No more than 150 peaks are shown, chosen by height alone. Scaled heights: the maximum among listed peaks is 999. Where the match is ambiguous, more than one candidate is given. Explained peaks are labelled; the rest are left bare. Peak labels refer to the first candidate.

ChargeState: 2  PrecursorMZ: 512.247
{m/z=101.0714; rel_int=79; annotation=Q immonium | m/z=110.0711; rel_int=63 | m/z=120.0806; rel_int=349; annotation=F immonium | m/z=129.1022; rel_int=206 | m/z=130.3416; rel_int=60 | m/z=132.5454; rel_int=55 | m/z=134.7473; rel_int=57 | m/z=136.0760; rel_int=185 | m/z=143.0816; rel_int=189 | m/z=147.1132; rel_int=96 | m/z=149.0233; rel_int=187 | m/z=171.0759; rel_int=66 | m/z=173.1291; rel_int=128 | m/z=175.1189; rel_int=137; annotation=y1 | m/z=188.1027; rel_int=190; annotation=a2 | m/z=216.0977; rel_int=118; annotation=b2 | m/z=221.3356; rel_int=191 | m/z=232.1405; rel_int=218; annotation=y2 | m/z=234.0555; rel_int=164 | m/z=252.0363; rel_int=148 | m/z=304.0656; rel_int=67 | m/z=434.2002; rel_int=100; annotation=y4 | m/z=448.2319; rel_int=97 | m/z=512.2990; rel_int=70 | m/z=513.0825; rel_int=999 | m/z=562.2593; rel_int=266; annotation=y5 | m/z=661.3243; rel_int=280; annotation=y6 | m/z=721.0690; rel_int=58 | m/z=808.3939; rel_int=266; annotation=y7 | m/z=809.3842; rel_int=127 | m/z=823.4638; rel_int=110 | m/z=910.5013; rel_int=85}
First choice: NTFVQSDGR (almost certain)
Modified residues: none
Calculated mass: 1022.4781 Da
Intensity explained: 37%
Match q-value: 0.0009
Measured neutral mass: 1022.479 Da

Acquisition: Protein digestion was performed with trypsin. Spectra from Orbitrap Fusion. Fragment peaks have been charge-reduced to 1+ wherever their charge could be determined.